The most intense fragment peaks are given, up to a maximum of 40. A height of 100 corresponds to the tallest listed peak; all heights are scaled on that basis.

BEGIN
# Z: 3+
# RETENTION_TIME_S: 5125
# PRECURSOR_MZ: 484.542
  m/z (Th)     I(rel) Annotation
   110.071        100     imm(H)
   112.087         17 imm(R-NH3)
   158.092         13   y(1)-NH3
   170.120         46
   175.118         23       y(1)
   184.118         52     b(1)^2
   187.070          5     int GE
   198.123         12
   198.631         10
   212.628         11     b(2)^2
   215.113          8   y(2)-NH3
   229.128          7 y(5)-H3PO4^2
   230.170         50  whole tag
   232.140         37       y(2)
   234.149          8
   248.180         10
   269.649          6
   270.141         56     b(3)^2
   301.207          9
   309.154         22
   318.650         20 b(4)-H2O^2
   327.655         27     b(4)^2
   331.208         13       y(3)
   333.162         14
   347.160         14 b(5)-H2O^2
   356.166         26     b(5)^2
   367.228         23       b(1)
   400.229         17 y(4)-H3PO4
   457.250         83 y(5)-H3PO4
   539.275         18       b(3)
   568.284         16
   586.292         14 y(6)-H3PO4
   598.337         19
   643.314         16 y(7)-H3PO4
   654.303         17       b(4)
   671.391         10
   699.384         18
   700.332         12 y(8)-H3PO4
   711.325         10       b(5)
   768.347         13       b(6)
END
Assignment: (+229.16)-HGDDGGEGS(+79.97)VGR
Reliability: very high
Other candidates: none
Explained intensity: 78%
Bonds covered: 9 of 11
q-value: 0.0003
From protein: Cyclic nucleotide-binding domain-containing protein (CHLRE_10g450100v5, A0A2K3DB39)
Taxon: Chlamydomonas reinhardtii

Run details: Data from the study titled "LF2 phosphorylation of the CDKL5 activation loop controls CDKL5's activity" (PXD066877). The sample is from Chlamydomonas reinhardtii. Sample conditions: method: TMT 6-plex, Q Exactive Plus. The sample was digested using trypsin. The fragments were produced by HCD.